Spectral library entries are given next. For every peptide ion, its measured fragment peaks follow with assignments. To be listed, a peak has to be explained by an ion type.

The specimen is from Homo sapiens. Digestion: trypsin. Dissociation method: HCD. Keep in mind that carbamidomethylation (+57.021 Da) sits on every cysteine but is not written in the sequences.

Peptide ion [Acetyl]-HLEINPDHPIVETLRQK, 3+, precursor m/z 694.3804
102.055 93 E immonium
110.071 846 H immonium
147.113 100 y(1)
152.082 576 a(1)
180.077 168 b(1)
183.149 196 int PI-CO
211.144 141 int PI
265.166 243 a(2)
275.150 138 b(2)-H2O
293.161 354 b(2)
422.203 160 b(3)
490.737 131 b(8)-H2O++
499.739 416 b(8)++
535.292 104 b(4)
542.329 632 y(9)++
548.268 122 b(9)++
604.807 111 b(10)++
610.856 259 y(10)++
649.332 302 b(5)
688.372 891 precursor-H2O+++
716.899 145 y(12)++
773.926 97 y(13)++
774.446 310 y(6)
830.463 172 y(14)++
861.408 515 b(7)
873.517 483 y(7)
885.979 111 y(15)-H2O++
894.984 533 y(15)++
951.524 377 y(16)++
986.598 166 y(8)
998.469 219 b(8)
1083.650 999 y(9)
Match confidence: 0.90